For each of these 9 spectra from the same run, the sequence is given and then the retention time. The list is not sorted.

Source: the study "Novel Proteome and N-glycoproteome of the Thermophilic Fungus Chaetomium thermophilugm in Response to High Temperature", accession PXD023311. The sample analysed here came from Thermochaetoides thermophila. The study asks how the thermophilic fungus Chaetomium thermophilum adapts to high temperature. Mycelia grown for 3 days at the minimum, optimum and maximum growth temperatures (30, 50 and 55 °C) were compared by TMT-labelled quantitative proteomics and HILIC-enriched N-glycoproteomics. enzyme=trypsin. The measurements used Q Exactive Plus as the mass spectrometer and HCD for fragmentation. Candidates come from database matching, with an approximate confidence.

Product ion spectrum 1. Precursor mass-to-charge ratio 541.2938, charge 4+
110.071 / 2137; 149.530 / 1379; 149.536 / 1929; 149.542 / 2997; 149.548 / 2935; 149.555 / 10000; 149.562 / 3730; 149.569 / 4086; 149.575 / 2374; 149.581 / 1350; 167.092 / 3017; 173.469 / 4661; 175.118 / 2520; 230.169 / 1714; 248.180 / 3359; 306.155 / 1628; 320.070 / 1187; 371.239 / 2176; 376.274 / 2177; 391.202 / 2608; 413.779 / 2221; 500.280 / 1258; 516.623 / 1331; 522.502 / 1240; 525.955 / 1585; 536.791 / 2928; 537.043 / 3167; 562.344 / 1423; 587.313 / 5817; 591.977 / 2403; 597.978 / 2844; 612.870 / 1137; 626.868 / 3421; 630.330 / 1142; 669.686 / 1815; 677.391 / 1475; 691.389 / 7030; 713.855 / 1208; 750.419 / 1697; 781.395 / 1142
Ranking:
1. [+229.1629]-AAPK[+229.1629]PAEEEH[+57.0215]SEPVR (90%)
Labelled peaks: 691.389 b9++ | 587.313 y5 | 626.868 b8++ | 537.043 p-NH3++++ | 536.791 p-H2O++++ | 597.978 b12+++ | 391.202 y6++ | 175.118 y1 | 413.779 b4++ | 371.239 y3 | 110.071 imm(H) | 230.169 tag ion | 525.955 b10+++ | 562.344 b7++ | 500.280 y4 | 630.330 b13+++ | 781.395 y6
Elution time: 8.0 minutes

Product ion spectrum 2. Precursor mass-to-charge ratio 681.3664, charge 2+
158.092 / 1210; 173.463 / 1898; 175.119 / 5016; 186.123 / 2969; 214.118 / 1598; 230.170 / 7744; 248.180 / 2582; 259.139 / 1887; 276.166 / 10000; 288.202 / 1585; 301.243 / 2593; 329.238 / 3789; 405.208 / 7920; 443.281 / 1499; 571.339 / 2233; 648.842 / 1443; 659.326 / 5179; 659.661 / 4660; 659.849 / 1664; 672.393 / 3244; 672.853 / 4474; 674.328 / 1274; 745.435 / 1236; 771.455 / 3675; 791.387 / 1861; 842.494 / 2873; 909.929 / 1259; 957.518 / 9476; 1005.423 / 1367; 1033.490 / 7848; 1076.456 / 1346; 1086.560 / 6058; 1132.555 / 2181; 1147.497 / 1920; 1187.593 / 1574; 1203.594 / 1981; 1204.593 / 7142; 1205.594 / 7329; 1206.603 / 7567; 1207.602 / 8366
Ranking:
1. [+229.1629]-VNQTVADETR (99%)
Labelled peaks: 276.166 y2 | 957.518 b7 | 405.208 y3 | 1033.490 y9 | 230.170 tag ion | 1086.560 b8 | 175.119 y1 | 672.853 p-NH3++ | 329.238 b1 | 771.455 b5 | 672.393 b4 | 842.494 b6 | 301.243 a1 | 571.339 b3 | 259.139 y2-NH3 | 791.387 y7 | 443.281 b2 | 158.092 y1-NH3
Elution time: 11.1 minutes

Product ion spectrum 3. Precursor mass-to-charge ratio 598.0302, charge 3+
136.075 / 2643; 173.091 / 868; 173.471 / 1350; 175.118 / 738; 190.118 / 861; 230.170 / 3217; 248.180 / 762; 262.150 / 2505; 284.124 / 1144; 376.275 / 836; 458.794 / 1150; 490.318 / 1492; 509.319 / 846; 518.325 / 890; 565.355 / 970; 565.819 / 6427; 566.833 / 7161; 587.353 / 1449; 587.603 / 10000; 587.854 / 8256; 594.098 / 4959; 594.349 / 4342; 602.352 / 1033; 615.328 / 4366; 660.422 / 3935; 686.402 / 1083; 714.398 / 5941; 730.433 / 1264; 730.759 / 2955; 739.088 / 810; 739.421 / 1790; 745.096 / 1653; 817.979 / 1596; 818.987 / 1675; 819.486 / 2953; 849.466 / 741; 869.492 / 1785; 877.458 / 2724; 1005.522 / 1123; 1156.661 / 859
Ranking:
1. [+229.1629]-K[+229.1629]SLETN[+0.9840]AVGGK[+229.1629] (99%)
Labelled peaks: 566.833 b6++ | 660.422 y5 | 230.170 tag ion | 490.318 y3 | 458.794 b4++ | 602.352 b7++ | 509.319 b5++ | 376.275 y1
Elution time: 13.7 minutes

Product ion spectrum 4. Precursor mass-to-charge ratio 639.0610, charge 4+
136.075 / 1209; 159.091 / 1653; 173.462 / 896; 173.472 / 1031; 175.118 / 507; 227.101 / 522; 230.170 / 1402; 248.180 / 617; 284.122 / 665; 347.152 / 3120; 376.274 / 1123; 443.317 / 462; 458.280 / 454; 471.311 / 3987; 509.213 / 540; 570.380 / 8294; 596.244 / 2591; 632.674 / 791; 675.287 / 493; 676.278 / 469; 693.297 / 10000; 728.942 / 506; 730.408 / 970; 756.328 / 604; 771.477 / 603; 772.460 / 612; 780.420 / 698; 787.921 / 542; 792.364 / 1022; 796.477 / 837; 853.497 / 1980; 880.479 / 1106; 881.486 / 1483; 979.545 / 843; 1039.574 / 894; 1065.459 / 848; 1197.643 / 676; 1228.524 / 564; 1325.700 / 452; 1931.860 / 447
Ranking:
1. [+229.1629]-AGIVPEGWSAQYGN[+0.9840]TVPSSC[+57.0215]SR (95%)
Labelled peaks: 693.297 y6 | 570.380 b4 | 471.311 b3 | 347.152 y6++ | 596.244 y5 | 853.497 b7 | 159.091 imm(W) | 230.170 tag ion | 136.075 imm(Y) | 792.364 y7 | 1039.574 b8 | 1065.459 y10 | 796.477 b6 | 1197.643 b10 | 284.122 int PEG | 1228.524 y11 | 509.213 y4 | 227.101 int PE | 175.118 y1 | 675.287 y6-H2O | 443.317 a3 | 1325.700 b11
Elution time: 24.2 minutes

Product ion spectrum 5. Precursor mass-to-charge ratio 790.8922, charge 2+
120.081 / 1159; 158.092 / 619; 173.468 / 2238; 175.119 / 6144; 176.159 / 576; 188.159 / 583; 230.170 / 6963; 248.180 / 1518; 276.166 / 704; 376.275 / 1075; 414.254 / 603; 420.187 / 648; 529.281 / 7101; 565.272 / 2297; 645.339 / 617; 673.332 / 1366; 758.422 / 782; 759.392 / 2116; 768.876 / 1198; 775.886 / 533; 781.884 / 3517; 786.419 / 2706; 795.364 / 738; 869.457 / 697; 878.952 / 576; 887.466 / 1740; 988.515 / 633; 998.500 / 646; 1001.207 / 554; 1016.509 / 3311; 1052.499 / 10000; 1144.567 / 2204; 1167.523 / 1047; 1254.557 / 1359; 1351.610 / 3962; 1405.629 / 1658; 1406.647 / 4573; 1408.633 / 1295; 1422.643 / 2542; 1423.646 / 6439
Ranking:
1. [+229.1629]-PSDGSLTEQFDR (99%)
Labelled peaks: 1052.499 y9 | 529.281 b3 | 230.170 tag ion | 175.119 y1 | 781.884 p-H2O++ | 1016.509 b8 | 786.419 b6 | 565.272 y4 | 1144.567 b9 | 887.466 b7 | 673.332 b5 | 1254.557 y11 | 120.081 imm(F) | 1167.523 y10 | 758.422 a6 | 795.364 y6 | 869.457 b7-H2O | 420.187 y3-NH3 | 998.500 b8-H2O | 988.515 a8 | 158.092 y1-NH3 | 645.339 a5 | 414.254 b2
Elution time: 18.6 minutes

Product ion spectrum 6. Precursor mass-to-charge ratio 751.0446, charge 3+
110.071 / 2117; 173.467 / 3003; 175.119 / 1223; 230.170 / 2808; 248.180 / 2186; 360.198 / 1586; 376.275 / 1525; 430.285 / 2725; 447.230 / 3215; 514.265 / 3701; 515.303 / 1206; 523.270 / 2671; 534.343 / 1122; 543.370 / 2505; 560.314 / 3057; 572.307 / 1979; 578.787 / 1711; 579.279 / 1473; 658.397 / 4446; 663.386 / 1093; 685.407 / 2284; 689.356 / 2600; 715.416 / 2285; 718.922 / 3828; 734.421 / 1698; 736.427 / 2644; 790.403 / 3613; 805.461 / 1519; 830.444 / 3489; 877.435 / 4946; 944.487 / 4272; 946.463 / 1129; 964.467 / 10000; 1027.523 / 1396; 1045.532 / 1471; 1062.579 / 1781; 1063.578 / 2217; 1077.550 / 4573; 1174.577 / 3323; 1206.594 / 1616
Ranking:
1. [+229.1629]-TVLDGN[+0.9840]NTELSSTELSGGAR (95%)
Labelled peaks: 964.467 y10 | 877.435 y9 | 1077.550 y11 | 658.397 b4 | 944.487 b7 | 790.403 y8 | 830.444 b6 | 1174.577 b9 | 447.230 y5 | 560.314 y6 | 230.170 tag ion | 430.285 b2 | 689.356 y7 | 543.370 b3 | 715.416 b5 | 1206.594 y12 | 360.198 y4 | 1045.532 b8 | 1027.523 b8-H2O | 175.119 y1 | 946.463 y10-H2O
Elution time: 21.2 minutes

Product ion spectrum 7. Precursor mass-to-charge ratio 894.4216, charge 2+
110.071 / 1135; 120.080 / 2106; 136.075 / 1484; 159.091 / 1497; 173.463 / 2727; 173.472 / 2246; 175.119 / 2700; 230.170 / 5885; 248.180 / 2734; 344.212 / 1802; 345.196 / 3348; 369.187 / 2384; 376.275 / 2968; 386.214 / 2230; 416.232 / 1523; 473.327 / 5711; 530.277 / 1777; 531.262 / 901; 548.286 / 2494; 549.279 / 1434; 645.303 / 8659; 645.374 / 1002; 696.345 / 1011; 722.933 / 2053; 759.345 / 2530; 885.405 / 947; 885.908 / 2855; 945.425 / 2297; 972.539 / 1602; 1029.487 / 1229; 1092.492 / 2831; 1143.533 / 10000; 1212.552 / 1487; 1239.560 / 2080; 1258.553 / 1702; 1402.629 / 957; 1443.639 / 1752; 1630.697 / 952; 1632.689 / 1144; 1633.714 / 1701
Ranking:
1. [+229.1629]-DANN[+0.9840]NWFFYPNR (99%)
Labelled peaks: 1143.533 y8 | 645.303 b4 | 230.170 tag ion | 345.196 b1 | 885.908 p-NH3++ | 1092.492 b7 | 175.119 y1 | 759.345 b5 | 369.187 y3-NH3 | 945.425 b6 | 386.214 y3 | 120.080 imm(F) | 1239.560 b8 | 530.277 b3 | 1443.639 y11 | 1258.553 y9 | 416.232 b2 | 159.091 imm(W) | 136.075 imm(Y) | 549.279 y4 | 1029.487 y7 | 696.345 y5 | 1402.629 b9 | 885.405 p-H2O++ | 531.262 y4-H2O
Elution time: 28.9 minutes

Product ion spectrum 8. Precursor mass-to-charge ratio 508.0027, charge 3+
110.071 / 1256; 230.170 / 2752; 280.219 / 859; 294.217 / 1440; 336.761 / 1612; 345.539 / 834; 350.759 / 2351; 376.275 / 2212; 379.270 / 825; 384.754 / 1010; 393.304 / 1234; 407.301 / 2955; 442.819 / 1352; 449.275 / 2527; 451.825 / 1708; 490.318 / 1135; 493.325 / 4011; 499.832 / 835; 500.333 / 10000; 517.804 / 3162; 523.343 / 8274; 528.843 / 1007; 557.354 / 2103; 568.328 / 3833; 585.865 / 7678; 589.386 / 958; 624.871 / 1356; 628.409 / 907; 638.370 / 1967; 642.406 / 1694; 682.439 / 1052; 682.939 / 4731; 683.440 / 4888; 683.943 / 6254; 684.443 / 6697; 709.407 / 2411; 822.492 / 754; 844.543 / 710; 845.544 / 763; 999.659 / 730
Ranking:
1. [+229.1629]-K[+229.1629]IIAN[+0.9840]FK[+229.1629] (99%)
Labelled peaks: 500.333 b5++ | 523.343 y2 | 407.301 b3++ | 230.170 tag ion | 709.407 y4 | 350.759 b2++ | 376.275 y1 | 638.370 y3 | 294.217 b1++ | 442.819 b4++ | 822.492 y5 | 999.659 b5
Elution time: 19.9 minutes

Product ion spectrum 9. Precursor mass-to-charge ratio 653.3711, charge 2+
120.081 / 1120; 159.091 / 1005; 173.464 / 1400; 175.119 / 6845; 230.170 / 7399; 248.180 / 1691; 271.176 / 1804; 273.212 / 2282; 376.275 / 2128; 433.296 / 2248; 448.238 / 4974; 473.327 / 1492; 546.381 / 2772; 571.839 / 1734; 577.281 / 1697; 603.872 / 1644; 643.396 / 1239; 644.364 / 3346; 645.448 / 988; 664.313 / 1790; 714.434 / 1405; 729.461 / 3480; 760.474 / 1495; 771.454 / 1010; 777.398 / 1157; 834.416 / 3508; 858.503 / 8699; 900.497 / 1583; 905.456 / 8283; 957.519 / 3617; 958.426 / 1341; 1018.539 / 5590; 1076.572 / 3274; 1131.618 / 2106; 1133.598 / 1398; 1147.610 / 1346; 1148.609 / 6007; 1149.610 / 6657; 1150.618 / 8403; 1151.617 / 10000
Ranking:
1. [+229.1629]-W[+31.9898]ESLGALLR (90%)
Labelled peaks: 858.503 y8 | 905.456 b6 | 230.170 tag ion | 175.119 y1 | 1018.539 b7 | 448.238 b1 | 834.416 b5 | 729.461 y7 | 644.364 p-H2O++ | 1131.618 b8 | 271.176 y2-NH3 | 664.313 b3 | 577.281 b2 | 777.398 b4 | 159.091 imm(W)
Elution time: 27.9 minutes